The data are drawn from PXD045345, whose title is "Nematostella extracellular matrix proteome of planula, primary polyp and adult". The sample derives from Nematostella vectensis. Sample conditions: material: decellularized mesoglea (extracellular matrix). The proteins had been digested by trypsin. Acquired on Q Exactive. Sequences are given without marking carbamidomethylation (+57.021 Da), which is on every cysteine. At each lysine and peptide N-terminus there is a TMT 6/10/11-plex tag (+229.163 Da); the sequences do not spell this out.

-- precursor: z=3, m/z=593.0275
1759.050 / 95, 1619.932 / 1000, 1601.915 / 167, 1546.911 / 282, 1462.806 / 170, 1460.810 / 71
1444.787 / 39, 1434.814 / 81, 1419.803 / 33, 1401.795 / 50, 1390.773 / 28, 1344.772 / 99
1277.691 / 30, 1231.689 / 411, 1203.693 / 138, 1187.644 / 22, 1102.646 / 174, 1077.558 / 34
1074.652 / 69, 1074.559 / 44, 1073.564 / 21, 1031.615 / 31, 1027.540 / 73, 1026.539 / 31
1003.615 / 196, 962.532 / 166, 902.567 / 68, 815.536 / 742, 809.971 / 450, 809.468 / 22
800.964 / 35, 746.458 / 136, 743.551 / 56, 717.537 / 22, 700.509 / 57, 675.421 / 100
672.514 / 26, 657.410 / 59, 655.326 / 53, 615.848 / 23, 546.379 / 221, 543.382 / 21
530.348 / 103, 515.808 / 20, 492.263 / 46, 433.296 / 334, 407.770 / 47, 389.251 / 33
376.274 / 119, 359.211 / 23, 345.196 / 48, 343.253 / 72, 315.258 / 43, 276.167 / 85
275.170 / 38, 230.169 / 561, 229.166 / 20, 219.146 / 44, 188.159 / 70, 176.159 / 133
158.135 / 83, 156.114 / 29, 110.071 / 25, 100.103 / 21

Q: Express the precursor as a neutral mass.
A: (m/z − 1.00728) × 3 = 1776.061 Da.

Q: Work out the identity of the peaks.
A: {"b3": 815.536, "tag ion": 230.169, "b7": 1231.689, "y2": 433.296, "y3": 546.379, "a5": 1003.615, "b6": 1102.646, "y7": 962.532, "a7": 1203.693, "y5": 746.458, "y1": 376.274, "y4": 675.421, "b8": 1344.772, "y9": 1434.814, "b1": 343.253, "a6": 1074.652, "b4": 902.567, "y4-H2O": 657.410, "b2": 700.509, "b9": 1401.795, "a1": 315.258, "y8": 1077.558, "b5": 1031.615, "a2": 672.514}

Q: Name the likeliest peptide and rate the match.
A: LKDSEAELGK
Est. probability: 0.99